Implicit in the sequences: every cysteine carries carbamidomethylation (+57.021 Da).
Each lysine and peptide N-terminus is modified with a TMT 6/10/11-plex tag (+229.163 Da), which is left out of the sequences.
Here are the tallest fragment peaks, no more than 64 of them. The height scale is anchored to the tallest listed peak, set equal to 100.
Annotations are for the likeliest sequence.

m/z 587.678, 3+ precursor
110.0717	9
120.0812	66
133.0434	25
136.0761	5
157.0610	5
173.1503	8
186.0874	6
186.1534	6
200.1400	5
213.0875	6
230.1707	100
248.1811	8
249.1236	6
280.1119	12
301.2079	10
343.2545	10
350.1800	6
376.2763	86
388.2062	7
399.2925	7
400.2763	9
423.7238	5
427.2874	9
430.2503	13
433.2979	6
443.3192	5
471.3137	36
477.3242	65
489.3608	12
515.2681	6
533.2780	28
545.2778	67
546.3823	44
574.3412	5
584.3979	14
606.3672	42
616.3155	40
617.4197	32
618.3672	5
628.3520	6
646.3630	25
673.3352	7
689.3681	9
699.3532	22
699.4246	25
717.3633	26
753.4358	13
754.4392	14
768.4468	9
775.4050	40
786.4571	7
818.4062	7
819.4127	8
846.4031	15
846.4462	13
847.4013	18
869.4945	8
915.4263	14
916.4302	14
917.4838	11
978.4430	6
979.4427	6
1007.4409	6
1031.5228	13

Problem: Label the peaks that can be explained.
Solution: tag ion at 230.1707, y1 at 376.2763, y2 at 489.3608, b3-18 at 515.2681, b3 at 533.2780, y3 at 546.3823, y10-17^2 at 606.3672, y4 at 617.4197, a4 at 618.3672, b4-18 at 628.3520, b4 at 646.3630, b5 at 775.4050, b6 at 846.4462, b7 at 917.4838, b8 at 1031.5228

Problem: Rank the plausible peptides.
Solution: N(deam)STIQ(deam)AANLAGLK 99%